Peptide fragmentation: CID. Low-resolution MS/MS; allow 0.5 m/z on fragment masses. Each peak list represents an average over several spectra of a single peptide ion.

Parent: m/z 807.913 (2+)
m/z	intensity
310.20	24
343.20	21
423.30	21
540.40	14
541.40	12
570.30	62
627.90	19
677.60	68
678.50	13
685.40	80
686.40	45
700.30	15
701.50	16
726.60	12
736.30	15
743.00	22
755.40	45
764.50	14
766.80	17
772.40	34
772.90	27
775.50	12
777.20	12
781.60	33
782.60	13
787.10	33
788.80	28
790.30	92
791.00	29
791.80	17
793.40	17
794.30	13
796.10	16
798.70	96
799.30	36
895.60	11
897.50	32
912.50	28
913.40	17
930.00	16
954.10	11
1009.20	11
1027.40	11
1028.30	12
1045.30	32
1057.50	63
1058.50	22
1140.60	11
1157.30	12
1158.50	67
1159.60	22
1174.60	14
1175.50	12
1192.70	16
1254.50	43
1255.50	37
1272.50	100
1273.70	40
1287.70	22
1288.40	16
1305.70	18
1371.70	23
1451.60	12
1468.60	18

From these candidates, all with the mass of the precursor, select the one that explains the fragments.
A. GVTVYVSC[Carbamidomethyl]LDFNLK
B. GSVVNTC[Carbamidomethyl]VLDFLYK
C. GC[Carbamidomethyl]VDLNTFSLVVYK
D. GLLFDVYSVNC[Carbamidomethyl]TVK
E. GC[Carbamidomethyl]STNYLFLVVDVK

Best fit: B
Ion types: b and y; matched: 1 for A, 17 for B, 3 for C, 2 for D and 3 for E.

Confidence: secure, 99%
Assigned peaks: y2 = 310.20, b4 = 343.20, y3 = 423.30, b6-H2O = 540.40, y4 = 570.30, y5 = 685.40, y5 isotope = 686.40, b7-H2O = 700.30, precursor-H2O++ = 798.70, y7 = 897.50, b9-H2O = 912.50, b10-H2O = 1027.40, b10 = 1045.30, y8 = 1057.50, y8 isotope = 1058.50, y9-H2O = 1140.60, y9 = 1158.50, y9 isotope = 1159.60, b11-H2O = 1174.60, b11 = 1192.70, y10 = 1272.50, y10 isotope = 1273.70, b12-H2O = 1287.70, b12 = 1305.70, y11 = 1371.70, b13-NH3 = 1451.60, b13 = 1468.60